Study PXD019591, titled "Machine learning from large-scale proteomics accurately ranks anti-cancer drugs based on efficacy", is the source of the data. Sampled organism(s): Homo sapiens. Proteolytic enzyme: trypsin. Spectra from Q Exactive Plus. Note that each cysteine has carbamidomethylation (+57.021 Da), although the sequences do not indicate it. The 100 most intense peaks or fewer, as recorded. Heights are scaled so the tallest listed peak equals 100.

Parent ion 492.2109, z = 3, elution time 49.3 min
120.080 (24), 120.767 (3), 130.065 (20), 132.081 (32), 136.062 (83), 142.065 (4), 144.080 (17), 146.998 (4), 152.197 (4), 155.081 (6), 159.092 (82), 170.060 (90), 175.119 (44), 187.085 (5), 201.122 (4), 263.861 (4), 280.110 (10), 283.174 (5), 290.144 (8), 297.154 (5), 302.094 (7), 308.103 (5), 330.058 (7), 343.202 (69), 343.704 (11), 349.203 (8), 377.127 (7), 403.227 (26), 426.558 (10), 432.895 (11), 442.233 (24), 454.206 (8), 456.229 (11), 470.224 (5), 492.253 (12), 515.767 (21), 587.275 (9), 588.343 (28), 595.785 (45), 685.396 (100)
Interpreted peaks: F immonium = 120.080, internal PG = 155.081, W immonium = 159.092, y1 = 175.119, internal CF-CO = 280.110, internal PGK = 283.174, y2 = 290.144, internal CF = 308.103, y6²⁺ = 343.202, y6²⁺ 13C = 343.704, y3 = 403.227, y8-H3PO4²⁺ = 442.233, y9-H3PO4²⁺ = 515.767, y5 = 588.343, y10-H3PO4²⁺ = 595.785, y6 = 685.396
Possible sequences:
1. WCFS(ph)EPGKLDR (very strong)
Molecular formula: C62H92N17O21PS | Theoretical neutral mass: 1473.6112 Da | Intensity explained: 58% | Backbone bonds with an ion: 5 of 10 | Source protein: Protein Shroom1 (SHROOM1, Q2M3G4) | Species: Homo sapiens | Residues the ladder does not order: W1-E5, G7-K8